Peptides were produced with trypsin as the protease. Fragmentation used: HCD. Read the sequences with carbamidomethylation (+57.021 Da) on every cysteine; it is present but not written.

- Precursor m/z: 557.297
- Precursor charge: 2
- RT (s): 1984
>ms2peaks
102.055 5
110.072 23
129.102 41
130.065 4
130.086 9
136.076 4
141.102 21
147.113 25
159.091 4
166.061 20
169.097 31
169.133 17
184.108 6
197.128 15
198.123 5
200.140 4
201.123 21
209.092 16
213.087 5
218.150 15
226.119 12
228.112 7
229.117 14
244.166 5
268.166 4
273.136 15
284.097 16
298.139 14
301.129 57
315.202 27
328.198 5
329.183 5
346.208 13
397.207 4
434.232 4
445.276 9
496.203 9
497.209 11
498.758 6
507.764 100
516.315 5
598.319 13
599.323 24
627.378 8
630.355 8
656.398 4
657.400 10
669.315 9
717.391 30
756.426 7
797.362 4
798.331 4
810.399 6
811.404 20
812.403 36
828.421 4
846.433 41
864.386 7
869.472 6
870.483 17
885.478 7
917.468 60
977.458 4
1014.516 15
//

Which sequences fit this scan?
VPAESNAVQAK
Confidence: very high, 99%

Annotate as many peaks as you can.
m/z 507.764: y10++
m/z 917.468: y9+
m/z 129.102: y1-H2O+
m/z 846.433: y8+
m/z 169.097: internal PA
m/z 717.391: y7+
m/z 147.113: y1+
m/z 141.102: internal PA-CO
m/z 201.123: y2-NH3+
m/z 169.133: a2+
m/z 197.128: b2+
m/z 1014.516: y10+
m/z 218.150: y2+
m/z 298.139: internal PAE
m/z 346.208: y3+
m/z 445.276: y4+
m/z 130.086: y1-NH3+
m/z 669.315: b7+
m/z 630.355: y6+
m/z 498.758: y10-H2O++
m/z 102.055: imm E
m/z 329.183: y3-NH3+
m/z 328.198: y3-H2O+
m/z 516.315: y5+
m/z 200.140: y2-H2O+
m/z 268.166: b3+
m/z 828.421: y8-H2O+
m/z 397.207: b4+

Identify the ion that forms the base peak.
mz=507.764; ion=y10++; description=the last 10 residues (PAESNAVQAK), charge 2+